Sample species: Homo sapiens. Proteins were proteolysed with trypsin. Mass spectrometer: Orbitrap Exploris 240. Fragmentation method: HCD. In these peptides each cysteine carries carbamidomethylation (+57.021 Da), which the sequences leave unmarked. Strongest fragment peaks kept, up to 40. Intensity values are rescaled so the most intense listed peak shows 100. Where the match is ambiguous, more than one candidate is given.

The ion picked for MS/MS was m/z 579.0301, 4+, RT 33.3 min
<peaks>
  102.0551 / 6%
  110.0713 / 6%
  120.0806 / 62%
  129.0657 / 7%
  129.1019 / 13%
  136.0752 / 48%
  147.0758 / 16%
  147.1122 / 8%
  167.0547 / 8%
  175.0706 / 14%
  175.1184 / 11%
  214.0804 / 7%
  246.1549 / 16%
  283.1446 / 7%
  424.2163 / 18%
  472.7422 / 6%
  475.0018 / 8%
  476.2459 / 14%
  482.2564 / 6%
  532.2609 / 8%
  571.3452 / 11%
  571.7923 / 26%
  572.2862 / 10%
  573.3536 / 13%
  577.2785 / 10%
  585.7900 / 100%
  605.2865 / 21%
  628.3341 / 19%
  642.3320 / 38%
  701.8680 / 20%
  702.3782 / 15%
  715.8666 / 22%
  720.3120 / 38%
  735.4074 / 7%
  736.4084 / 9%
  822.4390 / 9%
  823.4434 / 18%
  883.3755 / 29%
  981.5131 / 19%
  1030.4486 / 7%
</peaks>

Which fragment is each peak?
  102.0551 E immonium
  110.0713 H immonium
  120.0806 F immonium
  136.0752 Y immonium
  175.1184 y1
  246.1549 y2
  283.1446 b8 3+
  424.2163 b8 2+
  472.7422 b9 2+
  476.2459 y4
  577.2785 b11-NH3 2+
  585.7900 b11 2+
  605.2865 y5
  642.3320 b12 2+
  715.8666 b13 2+
  720.3120 y6
  883.3755 y7
  1030.4486 y8

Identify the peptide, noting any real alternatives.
{"GRRPEHGGPPELFYDETEAR": 0.99}

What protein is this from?
18S rRNA (guanine-N(7))-methyltransferase (BUD23, O43709), residues 5 to 24.

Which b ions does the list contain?
b8, b9, b11, b12 and b13.